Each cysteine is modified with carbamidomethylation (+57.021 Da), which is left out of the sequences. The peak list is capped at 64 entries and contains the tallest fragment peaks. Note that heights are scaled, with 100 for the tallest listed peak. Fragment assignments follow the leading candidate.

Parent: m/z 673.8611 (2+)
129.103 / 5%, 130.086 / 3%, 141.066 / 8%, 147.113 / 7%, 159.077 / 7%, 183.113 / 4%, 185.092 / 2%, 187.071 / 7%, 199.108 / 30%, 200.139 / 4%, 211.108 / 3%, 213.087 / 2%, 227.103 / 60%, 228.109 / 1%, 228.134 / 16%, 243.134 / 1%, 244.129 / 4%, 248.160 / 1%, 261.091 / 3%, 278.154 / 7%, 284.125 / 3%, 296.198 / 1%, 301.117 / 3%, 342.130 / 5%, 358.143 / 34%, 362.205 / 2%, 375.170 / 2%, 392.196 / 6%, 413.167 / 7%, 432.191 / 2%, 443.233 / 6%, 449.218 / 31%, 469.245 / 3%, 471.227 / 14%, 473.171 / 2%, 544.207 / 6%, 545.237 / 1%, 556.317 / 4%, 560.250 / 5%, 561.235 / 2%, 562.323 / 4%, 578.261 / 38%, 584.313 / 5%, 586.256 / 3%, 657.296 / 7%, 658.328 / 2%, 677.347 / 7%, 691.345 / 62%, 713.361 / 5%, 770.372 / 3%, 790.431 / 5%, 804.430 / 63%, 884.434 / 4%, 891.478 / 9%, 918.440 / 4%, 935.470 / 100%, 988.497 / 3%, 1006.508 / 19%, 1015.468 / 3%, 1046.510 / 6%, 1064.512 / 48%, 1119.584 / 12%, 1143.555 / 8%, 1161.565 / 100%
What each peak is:
147.113 → y1 +K
248.160 → y2 +T
362.205 → y3 +N
562.323 → y5 +SL
677.347 → y6 +D
790.431 → y7 +L
891.478 → y8 +T
1006.508 → y9 +D
1119.584 → y10 +I
228.134 → b2 +LN
129.103 → y1-18
130.086 → y1-17
988.497 → y9-18
211.108 → b2-17
200.139 → a2
Proposed sequence: LNIDTLDSLNTK
How sure: 0.90
Calculated mass: 1345.7089 Da | Cleavages seen: 9 of 11 | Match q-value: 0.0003 | Protein's organism: Trichoplusia ni | Order not fixed by the main ion series: L1-N2, S8-L9

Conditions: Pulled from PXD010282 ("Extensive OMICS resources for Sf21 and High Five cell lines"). Species listed for the study: Spodoptera frugiperda and Trichoplusia ni. Experimental condition: strain: High Five; material: cells; extract: tryptic peptides, high pH reversed-phase prefractionated; method: MaxQuant Andromeda peak list, HCD FTMS. Protein digestion was performed with trypsin. Multiply charged fragments may be listed at their singly charged m/z, since the data were charge-deconvoluted.